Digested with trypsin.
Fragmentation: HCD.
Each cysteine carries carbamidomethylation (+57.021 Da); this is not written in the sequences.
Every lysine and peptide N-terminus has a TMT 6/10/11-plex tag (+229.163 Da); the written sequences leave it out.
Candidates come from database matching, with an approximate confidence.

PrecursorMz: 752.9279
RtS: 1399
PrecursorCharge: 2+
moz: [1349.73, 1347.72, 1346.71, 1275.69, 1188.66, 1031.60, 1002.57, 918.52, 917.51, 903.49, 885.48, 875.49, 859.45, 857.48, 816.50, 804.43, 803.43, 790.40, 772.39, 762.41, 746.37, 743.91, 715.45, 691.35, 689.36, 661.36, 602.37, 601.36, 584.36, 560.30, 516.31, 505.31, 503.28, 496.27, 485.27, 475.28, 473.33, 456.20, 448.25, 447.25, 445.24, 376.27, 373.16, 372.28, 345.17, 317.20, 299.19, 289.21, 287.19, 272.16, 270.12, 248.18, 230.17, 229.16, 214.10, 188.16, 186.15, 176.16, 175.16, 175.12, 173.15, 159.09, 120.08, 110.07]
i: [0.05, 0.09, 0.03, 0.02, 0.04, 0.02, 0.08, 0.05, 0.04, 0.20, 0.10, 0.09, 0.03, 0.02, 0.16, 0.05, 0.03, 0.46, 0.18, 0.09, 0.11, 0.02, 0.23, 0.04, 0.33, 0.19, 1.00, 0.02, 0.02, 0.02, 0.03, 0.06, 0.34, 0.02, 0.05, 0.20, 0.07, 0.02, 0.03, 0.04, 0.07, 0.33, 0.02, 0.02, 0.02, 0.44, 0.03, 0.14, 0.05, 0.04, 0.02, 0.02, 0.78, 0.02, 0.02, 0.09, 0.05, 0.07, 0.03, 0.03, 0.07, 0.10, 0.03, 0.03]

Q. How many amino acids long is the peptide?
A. Number of residues: 8.

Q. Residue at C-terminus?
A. Lysine, i.e. K.

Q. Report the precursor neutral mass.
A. 1503.841 Da, from (m/z − 1.00728) × 2.

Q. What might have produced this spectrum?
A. SWWTLPEK, secure

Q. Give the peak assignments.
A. 376.27 [y1], 505.31 [y2], 602.37 [y3], 715.45 [y4], 816.50 [y5], 1002.57 [y6], 1188.66 [y7], 317.20 [b1], 503.28 [b2], 689.36 [b3], 790.40 [b4], 903.49 [b5], 584.36 [y3-H2O], 485.27 [b2-H2O], 772.39 [b4-H2O], 885.48 [b5-H2O], 289.21 [a1], 475.28 [a2], 661.36 [a3], 762.41 [a4], 875.49 [a5], 743.91 [precursor-H2O^2+], 345.17 [int. WW-CO], 373.16 [int. WW], 159.09 [immonium W], 230.17 [intact tag]

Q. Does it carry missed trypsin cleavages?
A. No missed cleavages.

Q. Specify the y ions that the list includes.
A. y1, y2, y3, y4, y5, y6 and y7.

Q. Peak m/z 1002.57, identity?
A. The peak at m/z 1002.57 is assigned to y6, which represents the last 6 residues (WTLPEK), charge 1+.